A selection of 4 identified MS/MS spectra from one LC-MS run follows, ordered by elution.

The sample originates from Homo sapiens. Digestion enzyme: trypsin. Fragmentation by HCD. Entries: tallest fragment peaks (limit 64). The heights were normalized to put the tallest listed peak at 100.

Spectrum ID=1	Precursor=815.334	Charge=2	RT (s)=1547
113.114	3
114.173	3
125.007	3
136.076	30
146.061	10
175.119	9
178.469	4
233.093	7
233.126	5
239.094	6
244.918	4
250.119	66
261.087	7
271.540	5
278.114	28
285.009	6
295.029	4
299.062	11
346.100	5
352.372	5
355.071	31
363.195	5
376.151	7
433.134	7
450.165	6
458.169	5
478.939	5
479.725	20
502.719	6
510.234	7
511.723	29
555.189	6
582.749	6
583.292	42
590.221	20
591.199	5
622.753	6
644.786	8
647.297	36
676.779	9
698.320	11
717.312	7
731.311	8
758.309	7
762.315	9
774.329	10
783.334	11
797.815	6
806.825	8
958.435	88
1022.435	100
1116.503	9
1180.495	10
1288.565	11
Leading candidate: NYGDGTPYDHM[Oxidation]TSR - confident
Source protein: Transcription factor 4 (TCF4, P15884)
Neutral mass: 1628.653 Da
Order not shown by the fragments: G3-D4, G5-T6, P7-Y8, T12-S13
Matched peaks: Imm-Y 136.08, y1 175.12, a2 250.12, b2-NH3 261.09, b2 278.11, y3 363.20, PYD internal 376.15, b4-NH3 433.13, b4 450.17, y8-CH4SO++ 479.73, y8-H2O++ 502.72, y4 510.23, y8++ 511.72, y5-CH4SO 583.29, b6-H2O 590.22, b6-NH3 591.20, y12-CH4SO++ 644.79, y5 647.30, y12++ 676.78, y6-CH4SO 698.32, y13++ 758.31, y6 762.32, p-CH4SO++ 783.33, p-NH3++ 806.83, y8-CH4SO 958.44, y8 1022.44, y10-CH4SO 1116.50, y10 1180.50

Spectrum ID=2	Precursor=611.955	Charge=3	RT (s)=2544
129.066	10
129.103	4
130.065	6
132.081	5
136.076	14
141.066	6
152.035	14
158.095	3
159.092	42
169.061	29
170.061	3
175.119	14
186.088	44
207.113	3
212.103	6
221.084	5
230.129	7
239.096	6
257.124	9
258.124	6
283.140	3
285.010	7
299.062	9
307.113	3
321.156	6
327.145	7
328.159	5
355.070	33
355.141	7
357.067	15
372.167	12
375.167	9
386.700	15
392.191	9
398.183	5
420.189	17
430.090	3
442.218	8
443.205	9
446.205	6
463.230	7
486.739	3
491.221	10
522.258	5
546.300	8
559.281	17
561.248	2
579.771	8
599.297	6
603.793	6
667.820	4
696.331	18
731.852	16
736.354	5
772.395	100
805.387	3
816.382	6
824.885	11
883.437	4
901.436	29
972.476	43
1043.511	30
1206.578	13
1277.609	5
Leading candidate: GQWAGGAYAAEPEENKR - confident
Source protein: Pancreas/duodenum homeobox protein 1 (PDX1, P52945)
Neutral mass: 1832.843 Da
Order not shown by the fragments: G1-Q2, P12-E13, E14-K16
Matched peaks: AG internal 129.07, Imm-Y 136.08, a2 158.10, Imm-W 159.09, b2-NH3 169.06, y1 175.12, b2 186.09, WA-CO internal 230.13, AGGA internal 257.12, WA internal 258.12, b3-NH3 355.14, b3 372.17, y6++ 386.70, y7-H2O++ 442.22, b4 443.21, y8++ 486.74, y9++ 522.26, y4 546.30, y10++ 603.79, y12++ 667.82, y13++ 696.33, y14++ 731.85, y6 772.40, y15-NH3++ 816.38, y15++ 824.89, y7-H2O 883.44, y7 901.44, y8 972.48, y9 1043.51, y10 1206.58, y11 1277.61

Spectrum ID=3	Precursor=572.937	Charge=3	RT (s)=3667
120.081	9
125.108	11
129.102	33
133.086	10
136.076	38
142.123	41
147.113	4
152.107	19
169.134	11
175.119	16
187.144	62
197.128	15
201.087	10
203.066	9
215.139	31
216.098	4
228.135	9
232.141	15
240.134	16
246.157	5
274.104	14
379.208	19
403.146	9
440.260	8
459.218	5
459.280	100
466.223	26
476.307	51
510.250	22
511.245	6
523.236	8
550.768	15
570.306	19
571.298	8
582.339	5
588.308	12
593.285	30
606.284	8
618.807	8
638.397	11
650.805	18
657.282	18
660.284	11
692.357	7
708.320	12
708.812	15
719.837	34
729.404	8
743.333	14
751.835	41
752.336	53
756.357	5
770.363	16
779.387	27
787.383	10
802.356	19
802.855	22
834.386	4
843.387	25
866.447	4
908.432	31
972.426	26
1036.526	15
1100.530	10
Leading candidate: LTSDAEKESVM[Oxidation]MFGR - fairly confident
Source protein: S1 RNA-binding domain-containing protein 1 (SRBD1, Q8N5C6)
Neutral mass: 1715.789 Da
Order not shown by the fragments: A5-E6
Matched peaks: Imm-F 120.08, y1 175.12, a2 187.14, b2-H2O 197.13, b2 215.14, y2 232.14, SDA internal 274.10, y3 379.21, SDAE internal 403.15, y4 510.25, y9++ 550.77, y5-CH4SO 593.29, y10-H2O++ 606.28, y11-CH4SO++ 618.81, y11++ 650.81, y5 657.28, y6-CH4SO 692.36, y12++ 708.32, y13-CH4SO++ 719.84, b13++ 743.33, y13++ 751.84, y13++ isotope 752.34, y6 756.36, y14-CH4SO++ 770.36, y7-CH4SO 779.39, y14++ 802.36, y14++ isotope 802.86, y7 843.39, y8-CH4SO 908.43, y8 972.43, y9-CH4SO 1036.53, y9 1100.53

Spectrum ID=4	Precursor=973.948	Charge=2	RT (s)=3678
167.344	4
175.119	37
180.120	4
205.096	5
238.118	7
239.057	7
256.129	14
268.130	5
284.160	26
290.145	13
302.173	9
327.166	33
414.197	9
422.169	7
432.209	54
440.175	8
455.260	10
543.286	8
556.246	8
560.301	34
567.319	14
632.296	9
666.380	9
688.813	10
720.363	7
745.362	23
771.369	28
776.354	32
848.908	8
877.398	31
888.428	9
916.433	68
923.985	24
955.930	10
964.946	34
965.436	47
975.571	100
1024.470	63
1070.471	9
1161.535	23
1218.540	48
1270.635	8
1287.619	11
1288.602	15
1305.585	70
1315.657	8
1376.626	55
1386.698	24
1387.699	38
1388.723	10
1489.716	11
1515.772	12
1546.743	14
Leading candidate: N[Deamidated]GPTSLASGHFTGSNVEDR - confident
Source protein: Transcription factor 4 (TCF4, P15884)
Neutral mass: 1945.881 Da
Order not shown by the fragments: G2-S5, G13-S14, N15-E17
Matched peaks: y1 175.12, GPT-H2O internal 238.12, GPT internal 256.13, TSL-H2O internal 284.16, y2 290.15, TSL internal 302.17, b5-H2O 440.18, y5 632.30, y13++ 688.81, y14++ 745.36, y7 776.35, y8 877.40, y18++ 916.43, p-H2O++ 964.95, p-NH3++ 965.44, y9 1024.47, b11 1070.47, y10 1161.54, y11 1218.54, y12 1305.59, y13 1376.63, y14 1489.72